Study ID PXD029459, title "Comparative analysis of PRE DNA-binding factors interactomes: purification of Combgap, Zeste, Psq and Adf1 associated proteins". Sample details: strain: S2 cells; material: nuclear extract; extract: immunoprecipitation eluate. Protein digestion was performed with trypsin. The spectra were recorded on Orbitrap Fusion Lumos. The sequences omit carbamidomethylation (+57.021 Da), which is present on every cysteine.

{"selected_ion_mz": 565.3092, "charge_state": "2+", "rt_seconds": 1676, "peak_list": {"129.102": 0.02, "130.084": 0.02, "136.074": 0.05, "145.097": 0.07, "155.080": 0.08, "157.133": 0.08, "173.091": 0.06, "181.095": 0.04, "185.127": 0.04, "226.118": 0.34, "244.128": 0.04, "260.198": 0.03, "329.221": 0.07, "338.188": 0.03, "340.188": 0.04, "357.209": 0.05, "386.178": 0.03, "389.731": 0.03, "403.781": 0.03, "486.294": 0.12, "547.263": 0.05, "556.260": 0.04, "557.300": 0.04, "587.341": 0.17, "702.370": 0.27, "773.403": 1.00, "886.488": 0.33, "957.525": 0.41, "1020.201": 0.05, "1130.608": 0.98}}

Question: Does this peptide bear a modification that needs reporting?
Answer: Modifications to report: none.

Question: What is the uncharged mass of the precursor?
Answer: The neutral mass is 1128.604 Da, from (m/z − 1.00728) × 2.

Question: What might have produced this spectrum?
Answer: ATAIADTPELK (confidence 99%)

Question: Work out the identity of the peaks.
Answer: 129.102 y1-H2O, 130.084 y1-NH3, 145.097 a2, 155.080 b2-H2O, 157.133 internal-AI-CO, 173.091 b2, 185.127 internal-AI, 226.118 b3-H2O, 244.128 b3, 260.198 y2, 329.221 a4, 340.188 internal-PEL, 357.209 b4, 486.294 y4, 587.341 y5, 702.370 y6, 773.403 y7, 886.488 y8, 957.525 y9

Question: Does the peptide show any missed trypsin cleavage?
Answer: It has none.

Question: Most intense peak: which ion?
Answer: The peak at m/z 773.403 comes from y7, that is, the last 7 residues (ADTPELK), charge 1+.